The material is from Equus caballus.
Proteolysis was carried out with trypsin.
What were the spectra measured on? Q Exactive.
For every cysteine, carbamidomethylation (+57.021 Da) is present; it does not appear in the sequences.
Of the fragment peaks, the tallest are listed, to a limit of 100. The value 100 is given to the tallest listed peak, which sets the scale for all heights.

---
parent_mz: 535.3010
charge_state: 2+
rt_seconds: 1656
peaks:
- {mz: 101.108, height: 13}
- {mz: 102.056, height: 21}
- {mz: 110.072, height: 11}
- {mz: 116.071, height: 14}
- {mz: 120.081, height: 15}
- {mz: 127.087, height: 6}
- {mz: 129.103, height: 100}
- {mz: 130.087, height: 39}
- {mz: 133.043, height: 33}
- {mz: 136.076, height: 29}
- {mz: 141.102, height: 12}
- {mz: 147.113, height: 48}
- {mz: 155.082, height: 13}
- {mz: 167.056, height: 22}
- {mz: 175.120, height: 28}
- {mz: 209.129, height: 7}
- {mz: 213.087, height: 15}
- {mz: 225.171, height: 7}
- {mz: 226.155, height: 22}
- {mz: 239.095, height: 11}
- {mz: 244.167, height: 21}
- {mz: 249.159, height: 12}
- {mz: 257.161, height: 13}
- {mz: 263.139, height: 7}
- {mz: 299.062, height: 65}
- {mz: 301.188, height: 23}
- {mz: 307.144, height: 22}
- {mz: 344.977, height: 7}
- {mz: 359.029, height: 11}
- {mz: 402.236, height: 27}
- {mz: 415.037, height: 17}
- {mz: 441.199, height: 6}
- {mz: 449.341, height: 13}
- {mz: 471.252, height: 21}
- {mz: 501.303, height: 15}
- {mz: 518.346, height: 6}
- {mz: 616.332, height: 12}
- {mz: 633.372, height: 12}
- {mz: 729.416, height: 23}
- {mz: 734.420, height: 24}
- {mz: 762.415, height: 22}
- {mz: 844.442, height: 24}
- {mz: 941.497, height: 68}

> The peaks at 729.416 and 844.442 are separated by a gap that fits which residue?
Taking the difference yields 115.026, in agreement with aspartate (D), residue mass 115.027.

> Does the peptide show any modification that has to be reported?
No reportable modification.

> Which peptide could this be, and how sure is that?
KPDIDVTGPK, 99%

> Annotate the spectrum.
y1: 147.113
y2: 244.167
y3: 301.188
y4: 402.236
y5: 501.303
y6: 616.332
y7: 729.416
y8: 844.442
y9: 941.497
y9++: 471.252
b2: 226.155
y1-H2O: 129.103
y1-NH3: 130.087
b2-NH3: 209.129
a1: 101.108
PDID internal: 441.199

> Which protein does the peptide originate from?
AHNAK nucleoprotein (AHNAK, A0A3Q2HJF2), residues 3364 to 3373.